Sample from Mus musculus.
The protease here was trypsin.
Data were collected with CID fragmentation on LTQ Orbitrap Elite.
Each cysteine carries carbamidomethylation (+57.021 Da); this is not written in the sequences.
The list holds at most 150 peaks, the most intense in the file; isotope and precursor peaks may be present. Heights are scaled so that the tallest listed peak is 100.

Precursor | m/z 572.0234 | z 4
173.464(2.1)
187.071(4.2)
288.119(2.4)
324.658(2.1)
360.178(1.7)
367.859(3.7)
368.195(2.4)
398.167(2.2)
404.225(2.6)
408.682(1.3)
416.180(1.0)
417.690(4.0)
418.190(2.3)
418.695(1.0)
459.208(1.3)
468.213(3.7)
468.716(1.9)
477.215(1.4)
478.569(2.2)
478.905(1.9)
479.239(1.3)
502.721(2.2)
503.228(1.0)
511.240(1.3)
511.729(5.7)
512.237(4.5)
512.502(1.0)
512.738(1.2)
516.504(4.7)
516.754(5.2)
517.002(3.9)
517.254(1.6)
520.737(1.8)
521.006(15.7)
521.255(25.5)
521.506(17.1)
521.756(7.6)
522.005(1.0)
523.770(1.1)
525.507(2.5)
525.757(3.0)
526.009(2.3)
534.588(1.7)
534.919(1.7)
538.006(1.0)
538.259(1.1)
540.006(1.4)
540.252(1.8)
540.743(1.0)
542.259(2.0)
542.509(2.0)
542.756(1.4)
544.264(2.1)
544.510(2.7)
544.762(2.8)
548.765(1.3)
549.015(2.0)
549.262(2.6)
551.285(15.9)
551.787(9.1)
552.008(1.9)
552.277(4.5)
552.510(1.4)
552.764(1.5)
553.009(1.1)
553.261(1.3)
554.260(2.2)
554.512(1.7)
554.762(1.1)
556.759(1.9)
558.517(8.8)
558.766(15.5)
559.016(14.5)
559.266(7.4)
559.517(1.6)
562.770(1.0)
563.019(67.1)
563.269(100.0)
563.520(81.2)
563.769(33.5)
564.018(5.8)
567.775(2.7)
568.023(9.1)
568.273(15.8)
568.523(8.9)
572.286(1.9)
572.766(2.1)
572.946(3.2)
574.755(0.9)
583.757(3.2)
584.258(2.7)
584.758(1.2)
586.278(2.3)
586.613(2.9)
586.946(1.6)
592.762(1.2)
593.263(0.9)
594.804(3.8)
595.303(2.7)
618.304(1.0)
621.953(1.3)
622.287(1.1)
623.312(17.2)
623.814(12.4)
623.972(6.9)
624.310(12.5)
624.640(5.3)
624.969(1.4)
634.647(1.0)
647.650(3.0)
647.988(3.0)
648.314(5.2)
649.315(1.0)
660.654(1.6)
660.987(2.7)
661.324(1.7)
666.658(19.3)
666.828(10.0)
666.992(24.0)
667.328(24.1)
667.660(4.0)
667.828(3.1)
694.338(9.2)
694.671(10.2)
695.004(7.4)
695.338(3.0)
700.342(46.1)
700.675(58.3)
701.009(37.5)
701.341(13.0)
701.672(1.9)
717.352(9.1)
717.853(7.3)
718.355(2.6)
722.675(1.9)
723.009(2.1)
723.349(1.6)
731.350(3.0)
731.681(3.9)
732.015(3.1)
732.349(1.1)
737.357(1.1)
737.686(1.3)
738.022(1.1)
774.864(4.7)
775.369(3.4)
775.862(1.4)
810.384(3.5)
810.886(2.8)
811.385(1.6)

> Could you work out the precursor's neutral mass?
Result 2284.064 Da; calc: (m/z − 1.00728) × 4.

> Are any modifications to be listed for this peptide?
Yes, the following: deamidation on N9.

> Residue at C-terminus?
That is threonine (T).

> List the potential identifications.
GETGALHAN[+0.9840]TSGSPSVREEQRT - very high, 99%

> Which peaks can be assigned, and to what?
b(2) at 187.071; b(3) at 288.119; b(7)-H2O(2+) at 324.658; b(8)-H2O(2+) at 360.178; y(9)(3+) at 367.859; y(9)(3+) 13C at 368.195; b(5)-H2O at 398.167; y(3) at 404.225; b(5) at 416.180; b(9)-H2O(2+) at 417.690; b(9)-H2O(2+) 13C at 418.190; b(9)-H2O(2+) 13C2 at 418.695; b(10)-H2O(2+) at 468.213; b(10)-H2O(2+) 13C at 468.716; b(10)(2+) at 477.215; y(13)(3+) at 478.569; y(13)(3+) 13C at 478.905; y(13)(3+) 13C2 at 479.239; b(11)-H2O(2+) at 511.729; b(11)(2+) at 520.737; y(20)(4+) at 525.507; y(20)(4+) 13C at 525.757; y(20)(4+) 13C2 at 526.009; y(9)(2+) at 551.285; y(9)(2+) 13C at 551.787; b(13)-H2O(2+) at 583.757; b(13)-H2O(2+) 13C at 584.258; b(13)-H2O(2+) 13C2 at 584.758; y(16)(3+) at 586.278; y(16)(3+) 13C at 586.613; y(16)(3+) 13C2 at 586.946; b(13)(2+) at 592.762; b(13)(2+) 13C at 593.263; y(10)(2+) at 594.804; y(10)(2+) 13C at 595.303; y(11)(2+) at 623.312; y(11)(2+) 13C at 623.814; y(17)(3+) at 623.972; y(17)(3+) 13C at 624.310; y(17)(3+) 13C2 at 624.640; y(17)(3+) 13C3 at 624.969; y(18)(3+) at 647.650; y(18)(3+) 13C at 647.988; b(7)-H2O at 648.314; b(7)-H2O 13C at 649.315; y(19)(3+) at 666.658; y(12)(2+) at 666.828; y(19)(3+) 13C at 666.992; y(19)(3+) 13C2 at 667.328; y(19)(3+) 13C3 at 667.660; y(20)(3+) at 700.342; y(20)(3+) 13C at 700.675; y(20)(3+) 13C2 at 701.009; y(20)(3+) 13C3 at 701.341; y(13)(2+) at 717.352; y(13)(2+) 13C at 717.853; y(13)(2+) 13C2 at 718.355; b(21)(3+) at 722.675; b(21)(3+) 13C at 723.009; b(21)(3+) 13C2 at 723.349; b(8) at 737.357; y(14)(2+) at 774.864; y(14)(2+) 13C at 775.369; y(15)(2+) at 810.384; y(15)(2+) 13C at 810.886; y(15)(2+) 13C2 at 811.385